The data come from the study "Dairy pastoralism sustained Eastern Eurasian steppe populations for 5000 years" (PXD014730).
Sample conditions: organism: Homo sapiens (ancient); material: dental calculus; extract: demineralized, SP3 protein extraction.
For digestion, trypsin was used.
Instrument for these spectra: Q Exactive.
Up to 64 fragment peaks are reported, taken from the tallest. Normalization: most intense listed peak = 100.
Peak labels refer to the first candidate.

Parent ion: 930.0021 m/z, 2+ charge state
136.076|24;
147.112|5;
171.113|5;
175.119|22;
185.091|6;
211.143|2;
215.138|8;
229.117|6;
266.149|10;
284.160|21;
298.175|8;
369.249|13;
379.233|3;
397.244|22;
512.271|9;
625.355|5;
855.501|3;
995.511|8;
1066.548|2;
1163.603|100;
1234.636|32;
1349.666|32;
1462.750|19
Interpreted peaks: y11 = 1163.603; y13 = 1349.666; y12 = 1234.636; imm Y = 136.076; y1 = 175.119; b4 = 397.244; internal PSV = 284.160; y14 = 1462.750; a4 = 369.249; internal PSV-18 = 266.149; internal PSVLD = 512.271; b3 = 298.175; y9 = 995.511; internal LD = 229.117; internal PS = 185.091; b6 = 625.355; b4-18 = 379.233; y10 = 1066.548; b2 = 211.143
Possible peptides:
1. IPSVLDAPAGYVTSELAR - 99%
Mods: none | Molecular formula: C83H135N21O27 | Theoretical neutral mass: 1857.9836 Da | Error: +3.2 ppm | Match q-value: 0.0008 | Measured neutral mass: 1857.990 Da | Stretches of unproven order: I1-P2, G10-A17